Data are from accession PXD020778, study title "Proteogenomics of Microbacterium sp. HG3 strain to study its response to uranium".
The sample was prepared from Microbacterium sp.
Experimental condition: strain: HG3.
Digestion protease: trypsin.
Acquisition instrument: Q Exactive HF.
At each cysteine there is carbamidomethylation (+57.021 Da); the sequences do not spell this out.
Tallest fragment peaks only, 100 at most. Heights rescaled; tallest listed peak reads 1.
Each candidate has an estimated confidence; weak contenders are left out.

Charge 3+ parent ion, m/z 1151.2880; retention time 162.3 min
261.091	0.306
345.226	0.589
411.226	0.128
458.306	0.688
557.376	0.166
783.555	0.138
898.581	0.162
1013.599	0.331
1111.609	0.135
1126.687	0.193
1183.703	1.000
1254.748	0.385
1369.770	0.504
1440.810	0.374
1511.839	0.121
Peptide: EMLPVVDKPAIQYVVEEAADAGIDDILVIIGR
How sure: 0.90
Modified residues: none
Calculated mass: 3450.8320 Da
Error: +2.9 ppm
Share of listed intensity explained: 97%
Backbone bonds with an ion: 13 of 31
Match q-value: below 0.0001
Precursor neutral mass: 3450.842 Da
Residues the ladder does not order: E1-M2, L3-E17, I30-R32
Peak labels: [(261.091, "b(2)"), (345.226, "y(3)"), (411.226, "internal-PVVD"), (458.306, "y(4)"), (557.376, "y(5)"), (783.555, "y(7)"), (898.581, "y(8)"), (1013.599, "y(9)"), (1126.687, "y(10)"), (1183.703, "y(11)"), (1254.748, "y(12)"), (1369.770, "y(13)"), (1440.810, "y(14)"), (1511.839, "y(15)")]